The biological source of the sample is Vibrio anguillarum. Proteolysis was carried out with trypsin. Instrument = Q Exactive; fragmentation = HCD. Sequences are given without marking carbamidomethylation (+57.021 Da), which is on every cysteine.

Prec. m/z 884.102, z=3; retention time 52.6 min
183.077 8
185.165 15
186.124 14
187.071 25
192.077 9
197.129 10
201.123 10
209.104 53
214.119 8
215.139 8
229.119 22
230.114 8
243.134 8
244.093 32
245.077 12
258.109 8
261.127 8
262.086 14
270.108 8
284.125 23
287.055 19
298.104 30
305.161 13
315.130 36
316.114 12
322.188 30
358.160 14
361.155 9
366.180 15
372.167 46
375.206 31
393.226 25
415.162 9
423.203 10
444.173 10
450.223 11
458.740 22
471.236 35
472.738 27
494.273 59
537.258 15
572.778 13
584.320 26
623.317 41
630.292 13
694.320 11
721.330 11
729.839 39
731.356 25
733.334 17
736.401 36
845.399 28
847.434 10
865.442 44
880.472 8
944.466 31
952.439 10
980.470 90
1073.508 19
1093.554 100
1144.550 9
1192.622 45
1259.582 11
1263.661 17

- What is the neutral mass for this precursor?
  Subtract 1.00728 from the m/z and multiply the result by 3: 2649.284 Da.

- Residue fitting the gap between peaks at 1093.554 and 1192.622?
  The difference is 99.068, which corresponds to valine (V), residue mass 99.068.

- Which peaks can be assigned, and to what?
  322.188 y2, 393.226 y3, 494.273 y4, 623.317 y5, 736.401 y6, 865.442 y7, 980.470 y8, 1093.554 y9, 1192.622 y10, 1263.661 y11, 209.104 b2, 372.167 b3, 471.236 b4, 584.320 b5, 731.356 b6, 366.180 b6++, 845.399 b7, 423.203 b7++, 944.466 b8, 472.738 b8++, 1073.508 b9, 537.258 b9++, 1144.550 b10, 572.778 b10++, 1259.582 b11, 630.292 b11++, 694.320 b12++, 729.839 b13++, 305.161 y2-NH3, 847.434 y7-H2O, 880.472 b8-CH4SO, 721.330 b13-NH3++, 186.124 internal NV-CO, 187.071 internal AD, 201.123 internal VE-CO, 214.119 internal NV, 215.139 internal EL-CO, 229.119 internal VE, 243.134 internal EL, 244.093 internal DQ, 245.077 internal DE, 261.127 internal LM(+15.99), 262.086 internal M(+15.99)N, 298.104 internal EAD-H2O, 315.130 internal ADQ, 316.114 internal EAD, 358.160 internal IDE, 361.155 internal M(+15.99)NV, 444.173 internal EADQ

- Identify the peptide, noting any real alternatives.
  AHYVLM(+15.99)NVEADQAVIDELETAFR
Match probability: 0.99
Close rivals: none found

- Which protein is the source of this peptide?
  Small ribosomal subunit protein bS6 (rpsF, A0A191W130), residues 57 to 79.

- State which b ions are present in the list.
  b2, b3, b4, b5, b6, b7, b8, b9, b10, b11, b12 and b13.